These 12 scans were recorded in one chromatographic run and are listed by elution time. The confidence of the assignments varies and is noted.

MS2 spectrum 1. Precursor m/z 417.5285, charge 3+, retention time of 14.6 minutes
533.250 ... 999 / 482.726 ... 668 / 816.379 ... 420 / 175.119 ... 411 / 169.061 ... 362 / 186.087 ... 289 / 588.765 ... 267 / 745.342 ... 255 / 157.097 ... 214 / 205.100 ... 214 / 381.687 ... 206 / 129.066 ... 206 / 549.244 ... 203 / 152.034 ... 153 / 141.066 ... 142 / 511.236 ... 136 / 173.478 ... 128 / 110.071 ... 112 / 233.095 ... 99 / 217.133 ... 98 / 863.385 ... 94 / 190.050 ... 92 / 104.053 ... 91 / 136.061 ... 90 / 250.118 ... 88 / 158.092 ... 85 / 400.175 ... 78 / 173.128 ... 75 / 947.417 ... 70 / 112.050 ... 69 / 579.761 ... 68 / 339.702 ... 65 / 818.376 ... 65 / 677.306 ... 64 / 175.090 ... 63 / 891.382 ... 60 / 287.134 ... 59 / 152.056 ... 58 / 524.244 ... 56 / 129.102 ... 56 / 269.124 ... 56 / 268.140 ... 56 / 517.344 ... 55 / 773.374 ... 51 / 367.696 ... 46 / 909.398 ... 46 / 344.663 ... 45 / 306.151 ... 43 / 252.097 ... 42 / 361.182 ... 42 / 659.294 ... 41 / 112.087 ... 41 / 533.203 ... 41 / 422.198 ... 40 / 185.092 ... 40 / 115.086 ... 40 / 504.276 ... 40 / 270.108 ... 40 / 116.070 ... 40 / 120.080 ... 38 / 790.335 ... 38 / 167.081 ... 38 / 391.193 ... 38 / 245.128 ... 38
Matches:
#1 GQTMAGRMGGER (0.99)
Modifications: none | Calculated mass: 1249.5656 Da | Matched intensity: 64% | Measured neutral mass: 1249.564 Da
Matched peaks:
| m/z | ion |
|---|---|
| 533.250 | y10(2+) |
| 482.726 | y9(2+) |
| 816.379 | y8-17 |
| 175.119 | y1 |
| 169.061 | b2-17 |
| 186.087 | b2 |
| 588.765 | y11-17(2+) |
| 745.342 | y7-17 |
| 205.100 | int(TM-28) |
| 381.687 | y7(2+) |
| 129.066 | int(AG) |
| 549.244 | y5 |
| 233.095 | int(TM) |
| 104.053 | immonium M |
| 158.092 | a2 |
| 947.417 | b10 |
| 287.134 | b3 |
| 524.244 | y10-18(2+) |
| 269.124 | b3-18 |
| 344.663 | y6-17(2+) |
| 361.182 | y3 |
| 112.087 | immonium R-17 |
| 270.108 | b3-17 |

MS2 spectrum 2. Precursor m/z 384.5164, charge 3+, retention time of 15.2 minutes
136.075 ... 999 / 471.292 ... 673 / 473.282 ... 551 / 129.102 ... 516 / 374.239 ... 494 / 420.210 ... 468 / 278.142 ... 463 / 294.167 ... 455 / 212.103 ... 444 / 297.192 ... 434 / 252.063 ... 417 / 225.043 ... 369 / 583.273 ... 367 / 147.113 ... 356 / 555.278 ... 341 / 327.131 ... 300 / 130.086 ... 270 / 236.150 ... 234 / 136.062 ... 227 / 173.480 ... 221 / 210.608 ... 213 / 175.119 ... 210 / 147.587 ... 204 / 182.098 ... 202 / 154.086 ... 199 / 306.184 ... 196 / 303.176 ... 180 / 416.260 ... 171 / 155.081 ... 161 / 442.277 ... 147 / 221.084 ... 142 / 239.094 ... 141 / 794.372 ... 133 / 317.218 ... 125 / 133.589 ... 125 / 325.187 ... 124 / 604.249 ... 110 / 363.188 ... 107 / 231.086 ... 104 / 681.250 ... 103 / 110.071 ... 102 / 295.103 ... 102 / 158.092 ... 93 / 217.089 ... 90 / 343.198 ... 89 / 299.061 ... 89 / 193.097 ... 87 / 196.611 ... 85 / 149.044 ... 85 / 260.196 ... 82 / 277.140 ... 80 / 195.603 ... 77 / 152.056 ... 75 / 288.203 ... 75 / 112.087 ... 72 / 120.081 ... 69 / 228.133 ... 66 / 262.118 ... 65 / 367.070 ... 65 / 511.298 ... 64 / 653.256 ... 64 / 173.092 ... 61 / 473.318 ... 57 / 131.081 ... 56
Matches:
#1 RHS[+79.9663]GYPGGLK (0.99)
Modifications: phosphorylation on S3 | Calculated mass: 1150.5285 Da | Matched intensity: 53% | Measured neutral mass: 1150.527 Da
Matched peaks:
| m/z | ion |
|---|---|
| 136.075 | immonium Y |
| 471.292 | y5 |
| 129.102 | y1-18 |
| 374.239 | y4 |
| 420.210 | b4-98 |
| 294.167 | b2 |
| 212.103 | int(PGG) |
| 583.273 | b5-98 |
| 147.113 | y1 |
| 130.086 | y1-17 |
| 236.150 | y5(2+) |
| 210.608 | b4-98(2+) |
| 147.587 | b2(2+) |
| 182.098 | b3-98(2+) |
| 155.081 | int(PG) |
| 794.372 | b8-98 |
| 317.218 | y3 |
| 325.187 | int(PGGL) |
| 363.188 | b3-98 |
| 231.086 | b3(2+) |
| 681.250 | b5 |
| 110.071 | immonium H |
| 260.196 | y2 |
| 277.140 | b2-17 |
| 112.087 | immonium R-17 |
| 228.133 | int(GGL) |
| 653.256 | a5 |

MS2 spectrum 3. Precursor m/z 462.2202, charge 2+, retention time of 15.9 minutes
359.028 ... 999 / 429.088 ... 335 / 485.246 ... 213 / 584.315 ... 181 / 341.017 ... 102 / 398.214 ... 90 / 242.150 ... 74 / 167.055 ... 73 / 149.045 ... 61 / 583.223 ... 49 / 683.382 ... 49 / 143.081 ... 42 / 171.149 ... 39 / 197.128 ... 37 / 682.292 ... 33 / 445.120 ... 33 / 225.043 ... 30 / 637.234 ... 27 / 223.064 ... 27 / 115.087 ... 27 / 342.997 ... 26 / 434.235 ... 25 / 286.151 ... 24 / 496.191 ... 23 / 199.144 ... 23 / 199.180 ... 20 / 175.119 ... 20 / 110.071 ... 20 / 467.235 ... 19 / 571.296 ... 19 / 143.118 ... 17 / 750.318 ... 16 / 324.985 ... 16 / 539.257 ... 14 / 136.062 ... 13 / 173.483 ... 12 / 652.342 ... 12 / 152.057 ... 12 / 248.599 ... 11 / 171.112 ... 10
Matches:
#1 AAVVSPGS[+79.9663]R (0.98)
Modifications: phosphorylation on S8 | Calculated mass: 922.4273 Da | Matched intensity: 28% | Measured neutral mass: 922.426 Da
Matched peaks:
| m/z | ion |
|---|---|
| 485.246 | y5-98 |
| 584.315 | y6-98 |
| 398.214 | y4-98 |
| 242.150 | b3 |
| 583.223 | y5 |
| 683.382 | y7-98 |
| 143.081 | b2 |
| 682.292 | y6 |
| 115.087 | a2 |
| 496.191 | y4 |
| 175.119 | y1 |
| 248.599 | y4(2+) |

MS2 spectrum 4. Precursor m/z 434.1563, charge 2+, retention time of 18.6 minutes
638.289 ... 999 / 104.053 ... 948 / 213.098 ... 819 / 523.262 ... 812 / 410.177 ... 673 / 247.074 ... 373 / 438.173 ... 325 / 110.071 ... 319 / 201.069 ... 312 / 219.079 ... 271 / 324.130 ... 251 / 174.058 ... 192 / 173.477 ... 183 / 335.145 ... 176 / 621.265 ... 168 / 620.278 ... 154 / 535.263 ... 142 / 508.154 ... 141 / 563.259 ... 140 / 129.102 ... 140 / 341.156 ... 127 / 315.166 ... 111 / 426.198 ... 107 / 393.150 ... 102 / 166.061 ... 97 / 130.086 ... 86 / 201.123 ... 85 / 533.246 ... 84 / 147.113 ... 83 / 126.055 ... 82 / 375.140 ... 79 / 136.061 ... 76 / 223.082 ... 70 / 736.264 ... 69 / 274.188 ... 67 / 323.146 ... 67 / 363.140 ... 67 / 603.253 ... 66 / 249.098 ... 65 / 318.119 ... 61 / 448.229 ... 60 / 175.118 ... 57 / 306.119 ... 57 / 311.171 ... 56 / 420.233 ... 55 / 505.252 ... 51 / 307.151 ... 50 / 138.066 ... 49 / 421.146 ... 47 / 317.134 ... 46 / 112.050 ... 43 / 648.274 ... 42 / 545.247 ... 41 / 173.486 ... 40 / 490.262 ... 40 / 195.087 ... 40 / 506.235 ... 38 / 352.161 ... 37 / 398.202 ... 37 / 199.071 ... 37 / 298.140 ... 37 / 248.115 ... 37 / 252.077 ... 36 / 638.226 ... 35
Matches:
#1 MDIS[+79.9663]QHG (0.99)
Modifications: phosphorylation on S4 | Calculated mass: 866.2994 Da | Matched intensity: 58% | Measured neutral mass: 866.298 Da
Matched peaks:
| m/z | ion |
|---|---|
| 638.289 | y6-98 |
| 104.053 | immonium M |
| 213.098 | y2 |
| 523.262 | y5-98 |
| 410.177 | y4-98 |
| 247.074 | b2 |
| 110.071 | immonium H |
| 219.079 | a2 |
| 324.130 | y3-17 |
| 508.154 | y4 |
| 341.156 | y3 |
| 736.264 | y6 |
| 323.146 | y3-18 |
| 195.087 | y2-18 |

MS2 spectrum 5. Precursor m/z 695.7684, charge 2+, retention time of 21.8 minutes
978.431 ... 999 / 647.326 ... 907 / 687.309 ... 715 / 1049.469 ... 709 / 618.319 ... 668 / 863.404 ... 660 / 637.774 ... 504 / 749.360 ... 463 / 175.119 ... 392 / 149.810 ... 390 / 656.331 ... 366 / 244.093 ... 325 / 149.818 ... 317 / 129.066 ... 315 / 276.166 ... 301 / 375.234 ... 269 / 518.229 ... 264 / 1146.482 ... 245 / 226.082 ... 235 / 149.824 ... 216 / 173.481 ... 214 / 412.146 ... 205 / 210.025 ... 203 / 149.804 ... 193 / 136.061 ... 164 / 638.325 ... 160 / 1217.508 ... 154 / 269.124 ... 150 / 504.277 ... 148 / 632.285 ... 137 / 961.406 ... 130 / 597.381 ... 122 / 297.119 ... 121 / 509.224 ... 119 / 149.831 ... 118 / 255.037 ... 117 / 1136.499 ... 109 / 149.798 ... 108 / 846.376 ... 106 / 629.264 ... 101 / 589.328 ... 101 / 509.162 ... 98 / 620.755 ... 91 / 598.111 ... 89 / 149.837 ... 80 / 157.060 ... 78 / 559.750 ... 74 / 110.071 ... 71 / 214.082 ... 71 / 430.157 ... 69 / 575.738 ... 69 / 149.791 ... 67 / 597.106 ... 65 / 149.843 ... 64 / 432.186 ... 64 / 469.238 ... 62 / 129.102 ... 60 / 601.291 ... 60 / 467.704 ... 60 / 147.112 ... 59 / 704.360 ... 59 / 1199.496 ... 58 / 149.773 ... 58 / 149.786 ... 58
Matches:
#1 SS[+79.9663]SADNMNEVTR (0.70)
#2 S[+79.9663]SSADNMNEVTR (0.30)
The peaks do not settle the modification site.
Measured neutral mass: 1389.522 Da
Matched peaks under the best match:
| m/z | ion |
|---|---|
| 978.431 | y8 |
| 1049.469 | y9 |
| 618.319 | y5 |
| 863.404 | y7 |
| 749.360 | y6 |
| 175.119 | y1 |
| 244.093 | b3-98 |
| 276.166 | y2 |
| 375.234 | y3 |
| 504.277 | y4 |
| 961.406 | y8-17 |
| 255.037 | b2 |
| 1136.499 | y10 |
| 846.376 | y7-17 |
| 157.060 | b2-98 |
| 559.750 | y10-18(2+) |
| 430.157 | b5-98 |
| 601.291 | y5-17 |

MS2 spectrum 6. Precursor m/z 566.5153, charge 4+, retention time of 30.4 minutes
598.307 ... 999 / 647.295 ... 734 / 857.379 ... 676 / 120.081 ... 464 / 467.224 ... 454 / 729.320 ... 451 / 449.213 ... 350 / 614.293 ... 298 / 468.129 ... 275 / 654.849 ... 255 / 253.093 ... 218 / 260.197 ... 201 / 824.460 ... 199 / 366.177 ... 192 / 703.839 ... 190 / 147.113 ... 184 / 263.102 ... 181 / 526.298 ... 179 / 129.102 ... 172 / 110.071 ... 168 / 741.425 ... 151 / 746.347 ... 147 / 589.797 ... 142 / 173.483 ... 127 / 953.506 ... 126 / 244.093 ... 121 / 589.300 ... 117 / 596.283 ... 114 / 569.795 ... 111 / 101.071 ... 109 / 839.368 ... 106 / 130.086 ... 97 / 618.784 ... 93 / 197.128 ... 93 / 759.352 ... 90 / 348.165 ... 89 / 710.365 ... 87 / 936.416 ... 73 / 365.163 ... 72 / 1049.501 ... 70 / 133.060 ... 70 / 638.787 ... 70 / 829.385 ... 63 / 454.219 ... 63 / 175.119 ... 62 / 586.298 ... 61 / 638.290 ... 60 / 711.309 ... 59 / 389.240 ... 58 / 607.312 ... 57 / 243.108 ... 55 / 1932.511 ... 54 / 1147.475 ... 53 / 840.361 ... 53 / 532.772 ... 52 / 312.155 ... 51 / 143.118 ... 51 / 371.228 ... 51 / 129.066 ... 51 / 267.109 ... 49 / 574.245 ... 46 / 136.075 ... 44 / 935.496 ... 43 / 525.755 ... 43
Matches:
#1 HDITFDQIGGQET[+79.9663]SKHELK (0.95)
Modifications: phosphorylation on T13 | Calculated mass: 2262.0318 Da | Matched intensity: 81% | Measured neutral mass: 2262.032 Da
Matched peaks:
| m/z | ion |
|---|---|
| 598.307 | y11-98(2+) |
| 647.295 | y11(2+) |
| 857.379 | b7 |
| 120.081 | immonium F |
| 467.224 | b4 |
| 729.320 | b6 |
| 449.213 | b4-18 |
| 614.293 | b5 |
| 654.849 | y12-98(2+) |
| 253.093 | b2 |
| 260.197 | y2 |
| 824.460 | y7-98 |
| 366.177 | b3 |
| 703.839 | y12(2+) |
| 147.113 | y1 |
| 263.102 | int(FD) |
| 526.298 | y4 |
| 129.102 | y1-18 |
| 110.071 | immonium H |
| 741.425 | y6 |
| 953.506 | y8-98 |
| 244.093 | int(DQ) |
| 596.283 | b5-18 |
| 569.795 | y10-98(2+) |
| 101.071 | immonium Q |
| 839.368 | b7-18 |
| 130.086 | y1-17 |
| 618.784 | y10(2+) |
| 759.352 | y13-17(2+) |
| 348.165 | b3-18 |
| 365.163 | b6(2+) |
| 638.787 | y11-17(2+) |
| 829.385 | a7 |
| 586.298 | a5 |
| 638.290 | y11-18(2+) |
| 711.309 | b6-18 |
| 389.240 | y3 |
| 243.108 | int(GGQ) |
| 371.228 | y3-18 |
| 267.109 | int(HE) |

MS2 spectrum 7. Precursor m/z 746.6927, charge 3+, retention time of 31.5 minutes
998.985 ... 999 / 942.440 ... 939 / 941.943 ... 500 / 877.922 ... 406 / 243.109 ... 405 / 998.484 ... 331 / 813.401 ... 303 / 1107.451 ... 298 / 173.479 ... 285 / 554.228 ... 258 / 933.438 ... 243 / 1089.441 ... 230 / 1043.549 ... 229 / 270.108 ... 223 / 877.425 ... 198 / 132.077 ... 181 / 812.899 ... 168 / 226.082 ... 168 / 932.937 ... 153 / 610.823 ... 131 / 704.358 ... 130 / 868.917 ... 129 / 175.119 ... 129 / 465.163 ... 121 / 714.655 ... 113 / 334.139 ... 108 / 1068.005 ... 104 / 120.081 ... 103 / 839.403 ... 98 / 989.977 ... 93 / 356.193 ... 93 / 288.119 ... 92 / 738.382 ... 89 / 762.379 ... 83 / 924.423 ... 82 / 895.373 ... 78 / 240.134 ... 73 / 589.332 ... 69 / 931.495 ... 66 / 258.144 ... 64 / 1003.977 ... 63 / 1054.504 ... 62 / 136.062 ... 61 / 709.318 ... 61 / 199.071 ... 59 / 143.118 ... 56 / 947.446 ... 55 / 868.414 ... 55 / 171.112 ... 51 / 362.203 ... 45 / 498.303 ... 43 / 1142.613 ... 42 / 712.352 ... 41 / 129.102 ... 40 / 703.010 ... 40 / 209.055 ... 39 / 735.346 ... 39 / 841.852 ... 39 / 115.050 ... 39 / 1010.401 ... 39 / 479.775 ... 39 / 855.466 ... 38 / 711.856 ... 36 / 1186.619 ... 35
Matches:
#1 NQIEETTSDFDREKLQER (0.99)
Modifications: none | Calculated mass: 2237.0560 Da | Matched intensity: 50% | Measured neutral mass: 2237.056 Da
Matched peaks:
| m/z | ion |
|---|---|
| 942.440 | y15(2+) iso1 |
| 941.943 | y15(2+) |
| 877.922 | y14(2+) iso1 |
| 243.109 | b2 |
| 998.484 | y16(2+) |
| 813.401 | y13(2+) iso1 |
| 933.438 | y15-17(2+) |
| 877.425 | y14(2+) |
| 812.899 | y13(2+) |
| 226.082 | b2-17 |
| 932.937 | y15-18(2+) |
| 610.823 | y9(2+) |
| 868.917 | y14-17(2+) |
| 175.119 | y1 |
| 465.163 | int(SDFD) |
| 120.081 | immonium F |
| 989.977 | y16-17(2+) |
| 356.193 | b3 |
| 762.379 | y12(2+) |
| 868.414 | y14-18(2+) |
| 712.352 | y11(2+) iso1 |
| 479.775 | y7(2+) |
| 711.856 | y11(2+) |

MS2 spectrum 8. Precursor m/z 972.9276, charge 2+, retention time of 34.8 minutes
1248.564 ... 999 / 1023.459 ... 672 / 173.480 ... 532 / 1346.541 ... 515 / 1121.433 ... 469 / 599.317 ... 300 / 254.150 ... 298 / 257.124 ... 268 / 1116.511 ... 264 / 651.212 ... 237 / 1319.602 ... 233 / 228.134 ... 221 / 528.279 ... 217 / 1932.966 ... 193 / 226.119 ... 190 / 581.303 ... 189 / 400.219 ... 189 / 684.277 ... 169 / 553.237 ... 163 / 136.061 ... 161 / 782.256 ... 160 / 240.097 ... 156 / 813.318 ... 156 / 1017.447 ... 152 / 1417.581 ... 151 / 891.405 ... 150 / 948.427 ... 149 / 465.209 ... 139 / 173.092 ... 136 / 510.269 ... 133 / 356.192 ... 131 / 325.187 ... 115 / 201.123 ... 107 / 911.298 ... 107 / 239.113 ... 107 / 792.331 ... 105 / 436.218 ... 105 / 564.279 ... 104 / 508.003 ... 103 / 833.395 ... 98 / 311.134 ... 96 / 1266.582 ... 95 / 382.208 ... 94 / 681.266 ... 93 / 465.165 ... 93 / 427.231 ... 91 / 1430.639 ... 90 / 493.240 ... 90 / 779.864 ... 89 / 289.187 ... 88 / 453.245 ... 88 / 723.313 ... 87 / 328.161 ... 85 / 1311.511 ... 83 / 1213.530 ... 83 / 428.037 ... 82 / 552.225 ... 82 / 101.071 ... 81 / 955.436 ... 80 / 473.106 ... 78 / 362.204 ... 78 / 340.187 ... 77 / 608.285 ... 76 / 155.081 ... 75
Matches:
#1 ATVQQAPQPIEMHDS[+79.9663]VGG (0.90)
Modifications: phosphorylation on S15 | Calculated mass: 1943.8448 Da | Matched intensity: 64% | Measured neutral mass: 1943.841 Da
Matched peaks:
| m/z | ion |
|---|---|
| 1248.564 | y12-98 |
| 1023.459 | y10-98 |
| 1346.541 | y12 |
| 1121.433 | y10 |
| 599.317 | b6 |
| 254.150 | b3-18 |
| 257.124 | int(QQ) |
| 651.212 | y6 |
| 1319.602 | y13-98 |
| 228.134 | int(VQ) |
| 528.279 | b5 |
| 226.119 | int(PQ) |
| 581.303 | b6-18 |
| 400.219 | b4 |
| 684.277 | y7-98 |
| 553.237 | y6-98 |
| 782.256 | y7 |
| 813.318 | y8-98 |
| 1417.581 | y13 |
| 173.092 | b2 |
| 510.269 | b5-18 |
| 356.192 | int(VQQ) |
| 201.123 | int(TV) |
| 911.298 | y8 |
| 382.208 | b4-18 |
| 427.231 | int(VQQA) |
| 723.313 | int(PIEMHD) |
| 328.161 | int(QQA) |
| 101.071 | immonium Q |
| 340.187 | int(PIE) |
| 608.285 | int(PIEMH) |
| 155.081 | b2-18 |

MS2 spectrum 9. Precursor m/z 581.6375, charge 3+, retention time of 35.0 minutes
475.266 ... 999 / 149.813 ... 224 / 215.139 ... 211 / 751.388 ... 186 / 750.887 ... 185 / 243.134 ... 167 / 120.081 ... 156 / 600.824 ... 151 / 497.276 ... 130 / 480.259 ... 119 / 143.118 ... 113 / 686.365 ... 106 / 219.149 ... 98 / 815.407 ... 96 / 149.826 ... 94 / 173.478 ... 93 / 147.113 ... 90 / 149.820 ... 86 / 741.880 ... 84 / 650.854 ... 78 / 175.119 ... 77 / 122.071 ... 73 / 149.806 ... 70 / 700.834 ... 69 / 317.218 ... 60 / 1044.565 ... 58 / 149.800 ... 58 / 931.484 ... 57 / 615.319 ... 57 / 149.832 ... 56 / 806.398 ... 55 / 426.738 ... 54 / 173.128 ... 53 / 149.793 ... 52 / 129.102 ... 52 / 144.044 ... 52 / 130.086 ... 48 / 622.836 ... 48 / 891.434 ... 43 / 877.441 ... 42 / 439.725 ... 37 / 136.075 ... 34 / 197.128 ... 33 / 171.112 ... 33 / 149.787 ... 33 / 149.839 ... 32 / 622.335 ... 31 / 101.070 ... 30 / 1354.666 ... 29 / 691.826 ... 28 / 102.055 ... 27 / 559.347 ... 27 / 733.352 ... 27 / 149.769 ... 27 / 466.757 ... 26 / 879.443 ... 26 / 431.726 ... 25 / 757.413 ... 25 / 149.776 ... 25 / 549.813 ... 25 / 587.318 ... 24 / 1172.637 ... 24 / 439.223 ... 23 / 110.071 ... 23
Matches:
#1 LEEAGAQIEDRVDGIK (0.99)
Modifications: none | Calculated mass: 1741.8846 Da | Matched intensity: 30% | Measured neutral mass: 1741.891 Da
Matched peaks:
| m/z | ion |
|---|---|
| 215.139 | a2 |
| 751.388 | y14(2+) iso1 |
| 750.887 | y14(2+) |
| 243.134 | b2 |
| 686.365 | y13(2+) |
| 815.407 | y15(2+) |
| 147.113 | y1 |
| 741.880 | y14-18(2+) |
| 317.218 | y3 |
| 1044.565 | y9 |
| 931.484 | y8 |
| 806.398 | y15-18(2+) |
| 129.102 | y1-18 |
| 130.086 | y1-17 |
| 622.335 | y11(2+) |
| 101.070 | immonium Q |
| 102.055 | immonium E |
| 733.352 | b14-18(2+) |
| 1172.637 | y10 |

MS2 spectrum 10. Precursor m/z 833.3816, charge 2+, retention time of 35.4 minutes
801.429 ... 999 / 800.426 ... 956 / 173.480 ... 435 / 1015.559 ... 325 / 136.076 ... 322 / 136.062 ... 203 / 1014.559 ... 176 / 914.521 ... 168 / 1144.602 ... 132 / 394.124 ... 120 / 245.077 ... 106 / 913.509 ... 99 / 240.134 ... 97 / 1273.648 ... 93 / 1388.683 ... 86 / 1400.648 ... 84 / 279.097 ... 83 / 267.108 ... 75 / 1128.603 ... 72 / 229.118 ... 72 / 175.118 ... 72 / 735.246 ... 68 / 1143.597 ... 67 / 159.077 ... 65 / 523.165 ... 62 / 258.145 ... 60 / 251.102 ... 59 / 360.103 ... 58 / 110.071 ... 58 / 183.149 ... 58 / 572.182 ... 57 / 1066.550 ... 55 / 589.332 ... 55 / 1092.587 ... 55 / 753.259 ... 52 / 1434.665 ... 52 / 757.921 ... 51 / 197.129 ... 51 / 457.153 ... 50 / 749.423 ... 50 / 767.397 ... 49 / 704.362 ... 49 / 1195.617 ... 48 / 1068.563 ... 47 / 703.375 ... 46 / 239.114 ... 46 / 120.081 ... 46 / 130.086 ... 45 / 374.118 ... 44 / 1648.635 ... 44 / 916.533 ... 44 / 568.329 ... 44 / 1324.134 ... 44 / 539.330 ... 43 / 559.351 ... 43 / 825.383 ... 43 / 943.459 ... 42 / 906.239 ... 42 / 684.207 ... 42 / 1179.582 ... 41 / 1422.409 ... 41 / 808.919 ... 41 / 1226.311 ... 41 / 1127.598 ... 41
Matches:
#1 YDDEETIPLRAESAG (0.99)
Modifications: none | Calculated mass: 1664.7530 Da | Matched intensity: 32% | Measured neutral mass: 1664.749 Da
Matched peaks:
| m/z | ion |
|---|---|
| 800.426 | y8 |
| 136.076 | immonium Y |
| 1014.559 | y10 |
| 394.124 | b3 |
| 913.509 | y9 |
| 279.097 | b2 |
| 735.246 | b6-18 |
| 1143.597 | y11 |
| 523.165 | b4 |
| 251.102 | a2 |
| 360.103 | int(DDE) |
| 753.259 | b6 |
| 703.375 | y7 |
| 374.118 | int(DEE) |

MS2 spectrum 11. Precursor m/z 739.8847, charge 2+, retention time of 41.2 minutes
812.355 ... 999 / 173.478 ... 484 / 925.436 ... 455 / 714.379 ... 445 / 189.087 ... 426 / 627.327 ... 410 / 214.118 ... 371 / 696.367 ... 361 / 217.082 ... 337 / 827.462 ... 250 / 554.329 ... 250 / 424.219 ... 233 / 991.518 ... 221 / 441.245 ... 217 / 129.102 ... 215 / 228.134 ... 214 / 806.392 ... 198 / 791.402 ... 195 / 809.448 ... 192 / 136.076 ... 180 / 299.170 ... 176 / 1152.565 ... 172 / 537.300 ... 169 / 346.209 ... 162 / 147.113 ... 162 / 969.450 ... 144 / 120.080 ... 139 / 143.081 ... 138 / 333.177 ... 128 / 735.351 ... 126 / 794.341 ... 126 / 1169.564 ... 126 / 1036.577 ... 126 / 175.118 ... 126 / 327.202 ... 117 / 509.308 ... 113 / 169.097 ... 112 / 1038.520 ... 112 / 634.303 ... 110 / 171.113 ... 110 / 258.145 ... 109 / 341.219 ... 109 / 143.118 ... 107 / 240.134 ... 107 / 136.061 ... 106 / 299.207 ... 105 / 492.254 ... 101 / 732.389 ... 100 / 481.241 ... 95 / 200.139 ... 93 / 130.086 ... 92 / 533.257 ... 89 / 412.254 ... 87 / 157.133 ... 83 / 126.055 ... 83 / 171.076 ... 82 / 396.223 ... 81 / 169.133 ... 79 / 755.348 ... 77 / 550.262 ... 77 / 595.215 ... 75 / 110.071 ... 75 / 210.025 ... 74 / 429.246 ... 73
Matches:
#1 AAALNIIPTST[+79.9663]GAAK (0.65)
#2 AAALNIIPTS[+79.9663]TGAAK (0.25)
#3 AAALNIIPT[+79.9663]STGAAK (0.05)
The peaks do not settle the modification site.
Measured neutral mass: 1477.755 Da
Matched peaks under the best match:
| m/z | ion |
|---|---|
| 812.355 | y8 |
| 925.436 | y9 |
| 714.379 | y8-98 |
| 214.118 | b3 |
| 827.462 | y9-98 |
| 554.329 | b6 |
| 424.219 | b5-17 |
| 441.245 | b5 |
| 129.102 | y1-18 |
| 299.170 | int(ALN) |
| 1152.565 | y11 |
| 537.300 | b6-17 |
| 346.209 | y4 |
| 147.113 | y1 |
| 143.081 | b2 |
| 794.341 | y8-18 |
| 327.202 | b4 |
| 1038.520 | y10 |
| 341.219 | int(LNI) |
| 299.207 | a4 |
| 200.139 | y2-18 |
| 130.086 | y1-17 |
| 412.254 | int(ALNI) |
| 595.215 | int(PTST[+79.9663]GA) |
| 429.246 | y5-98 |

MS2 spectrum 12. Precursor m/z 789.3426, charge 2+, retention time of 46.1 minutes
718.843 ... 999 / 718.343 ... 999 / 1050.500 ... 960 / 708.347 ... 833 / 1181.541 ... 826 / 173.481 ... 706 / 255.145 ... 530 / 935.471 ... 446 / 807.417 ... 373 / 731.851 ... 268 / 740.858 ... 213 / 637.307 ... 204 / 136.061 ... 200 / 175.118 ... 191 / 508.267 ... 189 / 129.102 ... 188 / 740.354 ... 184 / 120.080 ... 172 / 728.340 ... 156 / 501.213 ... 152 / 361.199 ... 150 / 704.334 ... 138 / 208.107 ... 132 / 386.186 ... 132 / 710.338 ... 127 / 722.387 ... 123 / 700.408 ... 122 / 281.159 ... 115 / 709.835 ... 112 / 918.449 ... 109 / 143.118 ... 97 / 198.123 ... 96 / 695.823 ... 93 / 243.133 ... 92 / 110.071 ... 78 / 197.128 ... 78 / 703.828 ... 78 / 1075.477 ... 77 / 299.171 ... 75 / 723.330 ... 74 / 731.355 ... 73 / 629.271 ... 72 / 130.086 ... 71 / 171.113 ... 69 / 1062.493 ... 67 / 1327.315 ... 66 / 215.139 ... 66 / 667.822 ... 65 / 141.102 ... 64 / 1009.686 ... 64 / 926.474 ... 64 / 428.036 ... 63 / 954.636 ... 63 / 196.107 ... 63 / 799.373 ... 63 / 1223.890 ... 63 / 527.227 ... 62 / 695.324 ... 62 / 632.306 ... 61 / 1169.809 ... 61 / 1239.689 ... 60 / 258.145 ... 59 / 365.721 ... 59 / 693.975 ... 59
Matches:
#1 TS[+79.9663]KMDQVAEFWR (0.50)
#2 T[+79.9663]SKMDQVAEFWR (0.50)
The peaks do not settle the modification site.
Measured neutral mass: 1576.671 Da
Matched peaks under the best match:
| m/z | ion |
|---|---|
| 1050.500 | y8 |
| 708.347 | y5 |
| 1181.541 | y9 |
| 935.471 | y7 |
| 807.417 | y6 |
| 740.858 | precursor-98(2+) iso1 |
| 637.307 | y4 |
| 175.118 | y1 |
| 508.267 | y3 |
| 740.354 | precursor-98(2+) |
| 120.080 | immonium F |
| 361.199 | y2 |
| 918.449 | y7-17 |
| 299.171 | b3-98 |

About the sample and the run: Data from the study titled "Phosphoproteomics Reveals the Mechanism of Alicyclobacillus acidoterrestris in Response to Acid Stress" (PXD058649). Species sampled: Alicyclobacillus acidoterrestris. The study asks how the juice-spoilage bacterium Alicyclobacillus acidoterrestris responds to acid stress at the level of protein phosphorylation. Log-phase cells were moved into medium at pH 2.0, 2.5, 3.0 or 4.0 (control) for 20 or 60 minutes and analysed by quantitative phosphoproteomics. Protein digestion was performed with trypsin. These are HCD spectra acquired on Q Exactive HF.